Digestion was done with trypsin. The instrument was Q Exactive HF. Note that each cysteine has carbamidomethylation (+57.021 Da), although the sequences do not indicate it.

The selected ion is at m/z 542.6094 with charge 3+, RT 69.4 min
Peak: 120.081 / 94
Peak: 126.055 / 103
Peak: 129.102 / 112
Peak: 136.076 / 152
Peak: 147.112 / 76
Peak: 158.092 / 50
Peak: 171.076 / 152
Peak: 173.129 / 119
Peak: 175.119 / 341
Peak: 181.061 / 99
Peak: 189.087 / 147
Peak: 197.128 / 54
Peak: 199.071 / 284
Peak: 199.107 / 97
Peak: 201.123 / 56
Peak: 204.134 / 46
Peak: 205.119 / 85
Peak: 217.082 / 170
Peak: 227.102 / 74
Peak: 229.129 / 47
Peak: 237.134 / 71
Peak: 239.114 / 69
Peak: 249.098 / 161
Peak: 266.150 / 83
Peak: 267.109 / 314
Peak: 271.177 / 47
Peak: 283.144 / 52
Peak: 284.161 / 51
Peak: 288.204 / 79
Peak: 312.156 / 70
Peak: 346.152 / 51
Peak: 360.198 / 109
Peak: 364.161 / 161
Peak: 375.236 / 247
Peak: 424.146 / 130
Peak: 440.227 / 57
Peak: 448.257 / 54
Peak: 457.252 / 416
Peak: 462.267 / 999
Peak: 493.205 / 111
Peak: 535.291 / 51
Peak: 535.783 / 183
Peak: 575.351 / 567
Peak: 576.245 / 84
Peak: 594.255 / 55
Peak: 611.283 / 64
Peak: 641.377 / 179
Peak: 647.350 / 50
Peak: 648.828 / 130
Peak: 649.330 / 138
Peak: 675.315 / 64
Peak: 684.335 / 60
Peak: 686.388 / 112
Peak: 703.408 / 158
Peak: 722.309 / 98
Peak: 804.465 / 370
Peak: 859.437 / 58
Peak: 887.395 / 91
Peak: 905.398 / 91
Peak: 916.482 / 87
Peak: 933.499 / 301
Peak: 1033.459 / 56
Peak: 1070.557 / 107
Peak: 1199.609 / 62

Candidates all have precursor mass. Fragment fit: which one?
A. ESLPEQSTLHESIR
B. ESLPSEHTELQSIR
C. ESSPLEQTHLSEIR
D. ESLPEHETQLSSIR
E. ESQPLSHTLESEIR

D (ESLPEHETQLSSIR). Counting the matched b and y ions gives 8 for A, 6 for B, 3 for C, 13 for D and 3 for E.

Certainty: very high
Peak identities: 462.267: y4; 575.351: y5; 804.465: y7; 175.119: y1; 267.109: int(EH); 933.499: y8; 199.071: b2-H2O; 375.236: y3; 535.783: y9++; 217.082: b2; 249.098: int(EH-H2O); 364.161: int(PEH); 703.408: y6; 189.087: a2; 649.330: y11++ 13C; 648.828: y11++; 173.129: int(SL-CO); 686.388: y6-NH3; 493.205: int(PEHE); 1070.557: y9; 722.309: int(PEHETQ); 199.107: int(PE-CO); 905.398: b8-H2O; 916.482: y8-NH3; 288.204: y2; 227.102: int(PE); 312.156: b3-H2O; 239.114: int(EH-CO); 675.315: b6-H2O; 1199.609: y10; 1033.459: b9-H2O; 201.123: int(SL); 594.255: int(PEHET); 346.152: int(PEH-H2O); 158.092: y1-NH3; 271.177: y2-NH3